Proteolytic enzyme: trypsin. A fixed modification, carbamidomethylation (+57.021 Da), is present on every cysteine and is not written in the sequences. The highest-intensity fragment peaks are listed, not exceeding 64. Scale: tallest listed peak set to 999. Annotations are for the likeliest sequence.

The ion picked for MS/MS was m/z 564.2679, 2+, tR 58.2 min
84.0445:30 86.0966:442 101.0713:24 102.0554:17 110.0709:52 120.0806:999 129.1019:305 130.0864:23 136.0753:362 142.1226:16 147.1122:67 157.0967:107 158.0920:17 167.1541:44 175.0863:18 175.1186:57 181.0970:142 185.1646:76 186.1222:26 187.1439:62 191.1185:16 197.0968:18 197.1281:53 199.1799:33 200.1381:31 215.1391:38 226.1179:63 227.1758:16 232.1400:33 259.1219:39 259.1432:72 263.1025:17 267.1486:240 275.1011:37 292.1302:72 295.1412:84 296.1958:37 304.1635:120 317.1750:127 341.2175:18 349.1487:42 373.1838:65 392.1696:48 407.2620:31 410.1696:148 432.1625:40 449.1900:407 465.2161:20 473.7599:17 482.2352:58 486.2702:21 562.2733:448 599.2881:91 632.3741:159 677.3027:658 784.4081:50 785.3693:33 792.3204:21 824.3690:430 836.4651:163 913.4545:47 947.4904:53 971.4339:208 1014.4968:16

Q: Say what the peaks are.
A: y1 = 175.1186 | y2 = 232.1400 | y3 = 392.1696 | y4 = 449.1900 | y5 = 562.2733 | y6 = 677.3027 | y7 = 824.3690 | y8 = 971.4339 | b2 = 157.0967 | b3 = 304.1635 | y1-NH3 = 158.0920 | y4-NH3 = 432.1625 | a2 = 129.1019 | FD internal = 263.1025 | FF-CO internal = 267.1486 | FF internal = 295.1412 | FFD internal = 410.1696 | imm(L/I) = 86.0966 | imm(F) = 120.0806

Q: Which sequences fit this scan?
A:
1. GVFFDIGCGR: confident

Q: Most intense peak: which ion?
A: The annotation at m/z 120.0806 is imm(F), which stands for the immonium ion of phenylalanine.

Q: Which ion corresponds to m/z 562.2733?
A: It is y5 at m/z 562.2733: the last 5 residues (IGCGR), charge 1+.

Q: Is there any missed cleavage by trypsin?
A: It has none.